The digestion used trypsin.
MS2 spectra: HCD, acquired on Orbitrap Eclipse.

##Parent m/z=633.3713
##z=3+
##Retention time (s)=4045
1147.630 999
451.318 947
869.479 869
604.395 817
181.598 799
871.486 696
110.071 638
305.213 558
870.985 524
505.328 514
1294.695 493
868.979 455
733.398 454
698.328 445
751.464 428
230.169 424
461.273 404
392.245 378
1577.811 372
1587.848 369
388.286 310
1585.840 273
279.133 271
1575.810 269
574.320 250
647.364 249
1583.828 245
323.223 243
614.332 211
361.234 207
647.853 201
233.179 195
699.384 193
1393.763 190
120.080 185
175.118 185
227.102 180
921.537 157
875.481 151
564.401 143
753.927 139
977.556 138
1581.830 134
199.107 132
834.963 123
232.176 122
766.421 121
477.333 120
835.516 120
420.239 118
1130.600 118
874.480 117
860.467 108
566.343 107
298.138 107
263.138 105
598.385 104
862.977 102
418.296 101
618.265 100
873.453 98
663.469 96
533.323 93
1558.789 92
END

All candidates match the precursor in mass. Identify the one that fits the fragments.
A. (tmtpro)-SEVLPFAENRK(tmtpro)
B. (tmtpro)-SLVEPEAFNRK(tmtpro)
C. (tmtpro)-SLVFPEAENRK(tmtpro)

C ((tmtpro)-SLVFPEAENRK(tmtpro)).

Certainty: firm, 99%
Marked peaks:
immonium F 120.080
PEA internal 298.138
tag ion 305.213
y3++ 361.234
b1 392.245
y1 451.318
y5++ 461.273
a2 477.333
b2 505.328
y7++ 574.320
b3 604.395
y8++ 647.853
b4 751.464
y10++ 753.927
y5 921.537
b6 977.556
y7-NH3 1130.600
y7 1147.630
y8 1294.695
y9 1393.763